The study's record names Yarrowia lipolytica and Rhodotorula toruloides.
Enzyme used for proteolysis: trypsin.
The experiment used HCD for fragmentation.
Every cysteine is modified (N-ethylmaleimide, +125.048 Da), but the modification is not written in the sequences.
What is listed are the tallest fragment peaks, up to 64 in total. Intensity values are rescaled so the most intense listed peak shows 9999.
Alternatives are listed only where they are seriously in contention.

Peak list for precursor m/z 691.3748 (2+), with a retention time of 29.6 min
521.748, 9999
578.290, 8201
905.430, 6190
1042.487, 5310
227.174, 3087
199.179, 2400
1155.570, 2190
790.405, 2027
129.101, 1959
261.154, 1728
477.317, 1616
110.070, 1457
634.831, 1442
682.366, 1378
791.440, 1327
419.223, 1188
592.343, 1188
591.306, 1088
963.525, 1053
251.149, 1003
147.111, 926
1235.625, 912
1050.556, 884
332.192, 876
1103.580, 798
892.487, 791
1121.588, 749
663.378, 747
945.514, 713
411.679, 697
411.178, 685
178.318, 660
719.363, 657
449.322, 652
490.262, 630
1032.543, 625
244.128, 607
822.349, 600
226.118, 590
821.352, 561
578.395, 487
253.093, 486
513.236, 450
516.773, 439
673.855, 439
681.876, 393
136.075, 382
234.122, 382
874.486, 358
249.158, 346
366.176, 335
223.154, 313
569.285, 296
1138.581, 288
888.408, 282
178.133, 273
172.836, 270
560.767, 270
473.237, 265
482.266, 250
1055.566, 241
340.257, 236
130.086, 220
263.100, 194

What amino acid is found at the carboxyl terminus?
Lysine, K.

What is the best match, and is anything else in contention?
LLLHDAQTASANK - almost certain, 99%

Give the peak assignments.
110.070: imm H, 129.101: y1-H2O, 130.086: y1-NH3, 147.111: y1, 199.179: a2, 223.154: int LH-CO, 227.174: b2, 244.128: y2-NH3, 251.149: int LH, 253.093: int HD, 261.154: y2, 332.192: y3, 340.257: b3, 366.176: int LHD, 419.223: y4, 449.322: a4, 473.237: y5-NH3, 477.317: b4, 482.266: b9(2+), 490.262: y5, 513.236: y10-NH3(2+), 516.773: b10-H2O(2+), 521.748: y10(2+), 569.285: y11-H2O(2+), 578.290: y11(2+), 591.306: y6, 592.343: b5, 634.831: y12(2+), 663.378: b6, 682.366: precursor-H2O(2+), 719.363: y7, 790.405: y8, 791.440: b7, 874.486: b8-H2O, 888.408: y9-NH3, 892.487: b8, 905.430: y9, 945.514: b9-H2O, 963.525: b9, 1032.543: b10-H2O, 1042.487: y10, 1050.556: b10, 1103.580: b11-H2O, 1121.588: b11, 1155.570: y11, 1235.625: b12

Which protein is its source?
RHTO0S03e10792g1_1 (RHTO0S_03e10792g, A0A061AN40, Rhodotorula toruloides), residues 928 to 940; the same sequence is also encoded elsewhere (other genes: 1).